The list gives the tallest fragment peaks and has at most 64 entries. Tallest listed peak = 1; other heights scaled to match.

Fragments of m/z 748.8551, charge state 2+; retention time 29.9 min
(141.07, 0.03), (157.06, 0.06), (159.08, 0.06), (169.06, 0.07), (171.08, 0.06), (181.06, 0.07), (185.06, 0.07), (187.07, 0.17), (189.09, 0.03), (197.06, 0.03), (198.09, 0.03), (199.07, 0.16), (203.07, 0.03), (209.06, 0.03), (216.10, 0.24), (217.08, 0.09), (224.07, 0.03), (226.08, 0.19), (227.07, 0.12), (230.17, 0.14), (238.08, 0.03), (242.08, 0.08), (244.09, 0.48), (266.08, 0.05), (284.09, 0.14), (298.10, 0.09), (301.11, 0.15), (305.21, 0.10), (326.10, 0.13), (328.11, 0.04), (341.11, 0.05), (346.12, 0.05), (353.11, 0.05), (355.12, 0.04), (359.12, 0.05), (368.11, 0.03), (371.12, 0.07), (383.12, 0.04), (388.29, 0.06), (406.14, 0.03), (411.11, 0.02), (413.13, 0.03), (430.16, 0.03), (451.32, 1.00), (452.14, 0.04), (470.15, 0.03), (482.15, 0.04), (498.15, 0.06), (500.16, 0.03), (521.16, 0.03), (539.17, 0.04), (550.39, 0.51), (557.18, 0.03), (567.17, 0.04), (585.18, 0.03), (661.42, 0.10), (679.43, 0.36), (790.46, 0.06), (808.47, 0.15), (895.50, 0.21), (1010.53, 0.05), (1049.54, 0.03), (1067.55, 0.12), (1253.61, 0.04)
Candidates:
#1 NEGEGDSEEVK[+304.2071] - high
Molecular formula: C54[13C]7H98N14[15N]2O27; Cleavages seen: 9 of 10; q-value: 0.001; Observed mass: 1495.696 Da; Order taken from the database: N1-E2
Assigned peaks: 451.32 (y1), 550.39 (y2), 244.09 (b2), 679.43 (y3), 216.10 (a2), 895.50 (y5), 226.08 (b2-H2O), 187.07 (int. EG), 199.07 (int. SE-H2O), 301.11 (b3), 808.47 (y4), 284.09 (b3-NH3), 1067.55 (y7), 227.07 (b2-NH3), 305.21 (tag ion), 661.42 (y3-H2O), 217.08 (int. SE), 185.06 (int. DS-H2O), 169.06 (int. EG-H2O), 790.46 (y4-H2O), 159.08 (int. EG-CO), 346.12 (int. SEE), 359.12 (int. GEGD), 1010.53 (y6), 328.11 (int. SEE-H2O), 1253.61 (y9), 470.15 (b5-NH3), 413.13 (b4-NH3), 203.07 (int. DS), 585.18 (b6-NH3), 1049.54 (y7-H2O), 189.09 (int. SE-CO), 430.16 (b4)

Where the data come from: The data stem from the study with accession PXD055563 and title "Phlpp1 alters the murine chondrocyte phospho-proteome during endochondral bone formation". The biological source of the sample is Mus musculus. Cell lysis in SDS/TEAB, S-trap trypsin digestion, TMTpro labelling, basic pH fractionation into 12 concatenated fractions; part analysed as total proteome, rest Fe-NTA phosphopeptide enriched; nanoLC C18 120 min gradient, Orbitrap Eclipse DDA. Sample details: material: chondrocytes; extract: total protein (unenriched); fraction: 07. Digestion of the proteins employed trypsin.